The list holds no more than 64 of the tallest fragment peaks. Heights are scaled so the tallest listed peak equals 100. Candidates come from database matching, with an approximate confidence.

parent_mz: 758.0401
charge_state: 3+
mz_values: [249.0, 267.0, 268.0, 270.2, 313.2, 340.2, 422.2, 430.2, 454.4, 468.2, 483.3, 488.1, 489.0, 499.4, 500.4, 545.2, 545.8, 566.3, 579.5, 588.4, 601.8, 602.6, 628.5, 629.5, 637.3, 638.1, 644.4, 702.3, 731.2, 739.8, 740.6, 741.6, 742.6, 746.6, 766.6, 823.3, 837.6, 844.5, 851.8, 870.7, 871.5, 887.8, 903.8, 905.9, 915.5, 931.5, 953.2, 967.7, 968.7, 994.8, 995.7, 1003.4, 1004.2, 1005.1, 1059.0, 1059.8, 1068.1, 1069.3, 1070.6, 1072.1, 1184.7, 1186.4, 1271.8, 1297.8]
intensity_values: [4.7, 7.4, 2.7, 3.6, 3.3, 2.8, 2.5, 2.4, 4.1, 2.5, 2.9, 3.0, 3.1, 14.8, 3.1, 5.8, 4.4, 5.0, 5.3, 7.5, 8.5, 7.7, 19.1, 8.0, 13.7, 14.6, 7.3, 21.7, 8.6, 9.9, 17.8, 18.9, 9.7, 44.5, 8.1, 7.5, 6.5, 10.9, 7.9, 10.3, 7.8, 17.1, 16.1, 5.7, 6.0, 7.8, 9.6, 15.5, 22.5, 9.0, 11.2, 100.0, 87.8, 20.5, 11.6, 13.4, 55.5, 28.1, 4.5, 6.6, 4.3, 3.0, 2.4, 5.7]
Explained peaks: 1003.4 -> y18++, 1068.1 -> y19++, 702.3 -> b12++, 628.5 -> y6, 741.6 -> y7, 887.8 -> b15++, 903.8 -> y16++, 499.4 -> y5, 637.3 -> b11++, 870.7 -> y8, 742.6 -> y7 iso1, 994.8 -> y18-H2O++, 601.8 -> b10++, 766.6 -> b13++, 629.5 -> y6 iso1, 823.3 -> b14++, 1297.8 -> y12, 566.3 -> b5, 1070.6 -> y10, 1184.7 -> b10-H2O, 313.2 -> y3
Putative peptide: HEAEVQR(+10)DNLAEELESVAGR(+10) 99%
Mods: a heavy SILAC label on R7 and a heavy SILAC label on R20
Chemical formula: C80[13C]12H150N22[15N]8O36
Calculated monoisotopic mass: 2271.0994 Da
Precursor mass error: -0.4 ppm
Source protein: Nestin (Nes, Q6P5H2)
Position in protein: 75-94
Species: Mus musculus

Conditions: Taxon: Mus musculus. The enzyme used for digestion was trypsin. What were the spectra measured on? LTQ Orbitrap Elite. Expect fragment mass errors of up to 0.5 m/z.